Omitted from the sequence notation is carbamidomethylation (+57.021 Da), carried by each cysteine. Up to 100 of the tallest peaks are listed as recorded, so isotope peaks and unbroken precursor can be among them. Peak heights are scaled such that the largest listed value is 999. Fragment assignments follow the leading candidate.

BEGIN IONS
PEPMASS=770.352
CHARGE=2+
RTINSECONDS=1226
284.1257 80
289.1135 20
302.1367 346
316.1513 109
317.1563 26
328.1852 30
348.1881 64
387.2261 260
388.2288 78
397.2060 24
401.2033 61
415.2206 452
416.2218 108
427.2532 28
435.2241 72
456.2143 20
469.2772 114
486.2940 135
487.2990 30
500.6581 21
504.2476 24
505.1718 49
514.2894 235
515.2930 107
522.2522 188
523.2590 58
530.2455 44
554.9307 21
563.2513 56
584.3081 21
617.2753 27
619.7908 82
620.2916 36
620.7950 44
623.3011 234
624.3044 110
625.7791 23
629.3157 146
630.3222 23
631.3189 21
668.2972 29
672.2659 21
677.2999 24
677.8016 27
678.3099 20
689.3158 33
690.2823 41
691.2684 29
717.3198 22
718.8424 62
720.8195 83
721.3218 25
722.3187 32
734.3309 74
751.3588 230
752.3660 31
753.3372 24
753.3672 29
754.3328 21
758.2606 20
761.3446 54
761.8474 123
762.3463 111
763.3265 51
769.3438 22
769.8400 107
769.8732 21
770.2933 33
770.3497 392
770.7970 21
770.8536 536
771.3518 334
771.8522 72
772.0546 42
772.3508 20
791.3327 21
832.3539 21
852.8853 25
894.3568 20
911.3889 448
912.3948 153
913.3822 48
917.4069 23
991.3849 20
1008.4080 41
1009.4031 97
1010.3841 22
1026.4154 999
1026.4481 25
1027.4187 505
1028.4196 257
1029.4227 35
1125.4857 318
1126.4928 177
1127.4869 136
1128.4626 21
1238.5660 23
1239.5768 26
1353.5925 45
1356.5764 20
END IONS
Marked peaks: 348.1881 -> y3 +NSK, 435.2241 -> y4 +S, 522.2522 -> y5 +S, 623.3011 -> y6 +T, 751.3588 -> y7 +Q, 911.3889 -> y8 +C, 1026.4154 -> y9 +D, 1125.4857 -> y10 +V, 563.2513 -> y10(2+), 1238.5660 -> y11 +L, 619.7908 -> y11(2+), 1353.5925 -> y12 +D, 677.2999 -> y12(2+), 720.8195 -> y13(2+) +S, 302.1367 -> b3 +VSD, 415.2206 -> b4 +L, 514.2894 -> b5 +V, 629.3157 -> b6 +D, 917.4069 -> b8 +CQ, 504.2476 -> y5-H2O, 734.3309 -> y7-NH3, 894.3568 -> y8-NH3, 1008.4080 -> y9-H2O, 1009.4031 -> y9-NH3, 668.2972 -> y12-H2O(2+), 284.1257 -> b3-H2O, 397.2060 -> b4-H2O, 387.2261 -> a4, 486.2940 -> a5, 761.3446 -> parent-H2O(2+), 761.8474 -> parent-NH3(2+), 770.3497 -> parent(2+), 289.1135 -> int. SSN, 316.1513 -> int. SDL, 328.1852 -> int. DLV, 505.1718 -> int. DCQT, 317.1563 -> int. SDL iso1, 388.2288 -> a4 iso1, 416.2218 -> b4 iso1, 487.2990 -> a5 iso1, 515.2930 -> b5 iso1, 523.2590 -> y5 iso1, 620.2916 -> y11(2+) iso1, 620.7950 -> y11(2+) iso2, 624.3044 -> y6 iso1, 630.3222 -> b6 iso1, 677.8016 -> y12(2+) iso1, 721.3218 -> y13(2+) iso1, 752.3660 -> y7 iso1, 753.3672 -> y7 iso2, 762.3463 -> parent-NH3(2+) iso1, 770.8536 -> parent(2+) iso1, 771.3518 -> parent(2+) iso2, 771.8522 -> parent(2+) iso3, 912.3948 -> y8 iso1, 1027.4187 -> y9 iso1, 1028.4196 -> y9 iso2, 1029.4227 -> y9 iso3, 1126.4928 -> y10 iso1, 1127.4869 -> y10 iso2, 1239.5768 -> y11 iso1
Top hit: VSDLVDCQTSSNSK (confidence 0.99)
PTMs: only the fixed ones | Elemental formula: C60H102N18O27S | Theoretical neutral mass: 1538.6883 Da | Cleavages seen: 11 of 13

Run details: This sample is of Adineta vaga origin. Enzyme: trypsin. Which instrument? timsTOF Pro.